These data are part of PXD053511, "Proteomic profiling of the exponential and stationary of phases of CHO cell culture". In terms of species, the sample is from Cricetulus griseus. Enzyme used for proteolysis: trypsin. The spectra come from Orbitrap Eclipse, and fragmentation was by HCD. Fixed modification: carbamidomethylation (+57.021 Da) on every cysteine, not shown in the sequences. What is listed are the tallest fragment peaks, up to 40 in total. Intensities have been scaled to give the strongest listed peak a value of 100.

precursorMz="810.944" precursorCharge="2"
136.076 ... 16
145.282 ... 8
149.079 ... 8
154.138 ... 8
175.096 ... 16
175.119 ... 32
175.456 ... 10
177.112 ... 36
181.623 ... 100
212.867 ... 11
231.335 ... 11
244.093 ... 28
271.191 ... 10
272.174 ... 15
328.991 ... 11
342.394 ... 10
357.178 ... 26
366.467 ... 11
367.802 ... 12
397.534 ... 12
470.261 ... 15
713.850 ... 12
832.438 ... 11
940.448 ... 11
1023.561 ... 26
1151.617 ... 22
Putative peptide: S[Formyl]QLLQYVYNLVPR
Certainty: 60%
Also possible: [Formyl]-SQLLQYVYNLVPR 30%
The peaks do not settle the modification site.
Marked peaks, taking the likeliest candidate: 175.119 is y1+; 272.174 is y2+; 1023.561 is y8+; 1151.617 is y9+; 244.093 is b2+; 357.178 is b3+; 470.261 is b4+; 136.076 is imm. Y